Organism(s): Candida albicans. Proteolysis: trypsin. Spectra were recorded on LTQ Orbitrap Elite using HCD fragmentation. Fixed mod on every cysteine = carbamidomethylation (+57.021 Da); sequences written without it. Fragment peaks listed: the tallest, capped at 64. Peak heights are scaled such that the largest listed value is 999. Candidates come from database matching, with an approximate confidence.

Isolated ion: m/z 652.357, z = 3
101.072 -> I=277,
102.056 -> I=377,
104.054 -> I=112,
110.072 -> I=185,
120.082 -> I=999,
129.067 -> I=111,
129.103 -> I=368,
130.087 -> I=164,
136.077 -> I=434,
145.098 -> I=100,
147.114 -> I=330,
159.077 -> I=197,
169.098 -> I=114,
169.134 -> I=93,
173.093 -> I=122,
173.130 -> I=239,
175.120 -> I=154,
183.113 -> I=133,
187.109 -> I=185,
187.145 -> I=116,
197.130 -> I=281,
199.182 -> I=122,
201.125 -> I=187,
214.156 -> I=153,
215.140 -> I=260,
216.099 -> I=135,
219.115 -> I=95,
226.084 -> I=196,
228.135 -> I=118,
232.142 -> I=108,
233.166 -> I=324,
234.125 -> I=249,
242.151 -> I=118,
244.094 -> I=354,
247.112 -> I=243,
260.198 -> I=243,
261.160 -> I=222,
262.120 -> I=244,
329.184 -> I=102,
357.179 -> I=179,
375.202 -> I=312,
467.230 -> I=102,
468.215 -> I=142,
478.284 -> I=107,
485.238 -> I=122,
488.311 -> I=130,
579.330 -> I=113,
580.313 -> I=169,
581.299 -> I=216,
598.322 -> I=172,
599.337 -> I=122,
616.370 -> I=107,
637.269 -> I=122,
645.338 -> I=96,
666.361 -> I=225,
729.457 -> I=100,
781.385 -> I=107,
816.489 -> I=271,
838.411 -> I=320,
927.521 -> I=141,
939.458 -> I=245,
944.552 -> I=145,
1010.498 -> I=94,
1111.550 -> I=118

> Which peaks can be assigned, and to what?
y1 +K 147.114
y2 +L 260.198
y4 +LD 488.311
y5 +Q 616.370
y6 +L 729.457
y7 +S 816.489
y8 +Q 944.552
b2 +QI 242.151
b4 +EN 485.238
b5 +L 598.322
y1-H2O 129.103
y1-NH3 130.087
y8-NH3 927.521
b4-H2O 467.230
b4-NH3 468.215
b5-H2O 580.313
b5-NH3 581.299
a1 101.072
a2 214.156
internal QSL 329.184
internal IEN 357.179
immonium E 102.056

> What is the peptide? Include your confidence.
QIENLVNEAQSLQLDLK (confidence 0.99)

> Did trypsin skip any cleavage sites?
None present.

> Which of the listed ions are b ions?
b2, b4 and b5.